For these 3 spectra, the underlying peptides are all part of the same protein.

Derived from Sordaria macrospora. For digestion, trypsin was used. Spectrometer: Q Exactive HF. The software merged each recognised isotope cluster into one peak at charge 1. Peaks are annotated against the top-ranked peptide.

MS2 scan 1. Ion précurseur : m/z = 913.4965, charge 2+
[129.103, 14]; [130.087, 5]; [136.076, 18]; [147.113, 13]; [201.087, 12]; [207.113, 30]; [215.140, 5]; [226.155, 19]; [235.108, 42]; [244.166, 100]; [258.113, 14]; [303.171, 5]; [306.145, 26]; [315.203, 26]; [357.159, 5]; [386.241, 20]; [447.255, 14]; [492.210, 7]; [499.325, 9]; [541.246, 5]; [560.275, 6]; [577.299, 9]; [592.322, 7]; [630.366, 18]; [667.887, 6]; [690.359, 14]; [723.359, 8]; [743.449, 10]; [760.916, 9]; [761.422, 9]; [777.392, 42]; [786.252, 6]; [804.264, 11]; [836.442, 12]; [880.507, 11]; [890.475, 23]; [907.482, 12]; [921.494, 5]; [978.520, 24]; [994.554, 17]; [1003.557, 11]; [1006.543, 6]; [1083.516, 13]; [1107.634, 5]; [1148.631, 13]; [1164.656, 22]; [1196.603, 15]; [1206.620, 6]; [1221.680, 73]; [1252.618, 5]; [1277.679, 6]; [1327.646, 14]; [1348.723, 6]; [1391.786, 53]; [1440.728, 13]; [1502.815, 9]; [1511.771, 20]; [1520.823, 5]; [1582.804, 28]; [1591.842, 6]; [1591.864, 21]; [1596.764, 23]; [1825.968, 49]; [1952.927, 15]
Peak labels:
147.113: y1
244.166: y2
315.203: y3
386.241: y4
499.325: y5
630.366: y6
743.449: y7
880.507: y8
994.554: y9
1107.634: y10
1164.656: y11
1221.680: y12
667.887: y13++
1391.786: y14
1520.823: y15
760.916: y15++
1591.864: y16
235.108: b2
306.145: b3
492.210: b5
1083.516: b11
1196.603: b12
1327.646: b13
1440.728: b14
1511.771: b15
1582.804: b16
129.103: y1-H2O
130.087: y1-NH3
226.155: y2-H2O
1502.815: y15-H2O
207.113: a2
1825.968: parent
201.087: internal-AE
136.076: imm Y
761.422: y15++ isotope
Candidate: AYAEGLGGLNHIMIAAPK
Estimated confidence: 90%

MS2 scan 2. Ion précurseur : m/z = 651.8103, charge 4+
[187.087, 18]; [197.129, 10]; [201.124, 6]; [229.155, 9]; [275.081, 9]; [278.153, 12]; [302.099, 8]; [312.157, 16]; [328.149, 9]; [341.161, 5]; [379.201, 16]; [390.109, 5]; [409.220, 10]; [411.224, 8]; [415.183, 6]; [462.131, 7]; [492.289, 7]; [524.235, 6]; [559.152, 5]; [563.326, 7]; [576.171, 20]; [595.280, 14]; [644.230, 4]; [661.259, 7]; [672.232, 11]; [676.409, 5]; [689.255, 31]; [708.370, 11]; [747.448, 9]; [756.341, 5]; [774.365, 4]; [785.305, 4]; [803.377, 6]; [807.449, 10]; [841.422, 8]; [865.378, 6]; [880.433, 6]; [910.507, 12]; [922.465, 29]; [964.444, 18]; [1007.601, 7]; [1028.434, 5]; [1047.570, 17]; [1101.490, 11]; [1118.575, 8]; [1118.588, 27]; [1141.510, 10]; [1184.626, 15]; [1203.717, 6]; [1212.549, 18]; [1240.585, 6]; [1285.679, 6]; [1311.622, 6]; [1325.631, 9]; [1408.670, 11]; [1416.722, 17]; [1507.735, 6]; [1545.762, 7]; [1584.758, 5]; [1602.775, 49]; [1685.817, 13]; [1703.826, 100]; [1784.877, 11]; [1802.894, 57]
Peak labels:
278.153: y2
379.201: y3
492.289: y4
563.326: y5
676.409: y6
747.448: y7
910.507: y8
1047.570: y9
1184.626: y10
1285.679: y11
1416.722: y12
1545.762: y13
1602.775: y14
1703.826: y15
1802.894: y16
275.081: b2
390.109: b3
576.171: b5
689.255: b6
1584.758: y14-H2O
1685.817: y15-H2O
1784.877: y16-H2O
559.152: b5-NH3
672.232: b6-NH3
785.305: b7-NH3
661.259: a6
201.124: internal-VT
302.099: internal-DAD
415.183: internal-DADL
462.131: internal-C(+57.02)DAD
Candidate: NC(+57.02)DADLIVTGEMTHHYALALTMK
Estimated confidence: 99%

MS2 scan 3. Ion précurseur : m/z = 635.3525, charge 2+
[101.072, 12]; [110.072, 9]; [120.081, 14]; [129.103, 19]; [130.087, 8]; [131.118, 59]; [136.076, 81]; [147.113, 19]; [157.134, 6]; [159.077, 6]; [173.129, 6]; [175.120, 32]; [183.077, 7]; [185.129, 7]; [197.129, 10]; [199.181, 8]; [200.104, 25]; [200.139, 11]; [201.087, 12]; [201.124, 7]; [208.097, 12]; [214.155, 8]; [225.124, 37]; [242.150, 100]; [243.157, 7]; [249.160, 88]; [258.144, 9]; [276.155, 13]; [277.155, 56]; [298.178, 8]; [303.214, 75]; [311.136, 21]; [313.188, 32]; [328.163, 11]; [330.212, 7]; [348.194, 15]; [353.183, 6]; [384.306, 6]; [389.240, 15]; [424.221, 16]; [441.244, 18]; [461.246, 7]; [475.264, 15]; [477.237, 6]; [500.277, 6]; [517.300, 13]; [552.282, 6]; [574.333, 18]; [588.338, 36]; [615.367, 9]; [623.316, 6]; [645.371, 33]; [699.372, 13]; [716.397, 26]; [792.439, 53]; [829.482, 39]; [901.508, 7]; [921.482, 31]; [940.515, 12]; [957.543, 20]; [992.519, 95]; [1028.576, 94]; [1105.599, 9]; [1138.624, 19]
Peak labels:
147.113: y1
276.155: y2
389.240: y3
517.300: y4
588.338: y5
716.397: y6
829.482: y7
957.543: y8
1028.576: y9
242.150: b2
313.188: b3
441.244: b4
129.103: y1-H2O
130.087: y1-NH3
258.144: y2-H2O
500.277: y4-NH3
699.372: y6-NH3
940.515: y8-NH3
1138.624: y10-H2O
225.124: b2-NH3
424.221: b4-NH3
1105.599: b10-H2O
214.155: a2
328.163: internal-QAQ
101.072: imm Q
Candidate: LQAQLQAQLEK
Estimated confidence: 90%

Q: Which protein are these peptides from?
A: Uncharacterized protein (SMACR_06411, A0A8S8ZEP7).

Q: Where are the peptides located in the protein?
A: AYAEGLGGLNHIMIAAPK (229-246), NCDADLIVTGEMTHHYALALTMK (269-291), LQAQLQAQLEK (312-322).

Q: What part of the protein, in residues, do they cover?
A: The sequence coverage is 52 of 356 residues, equal to 15%.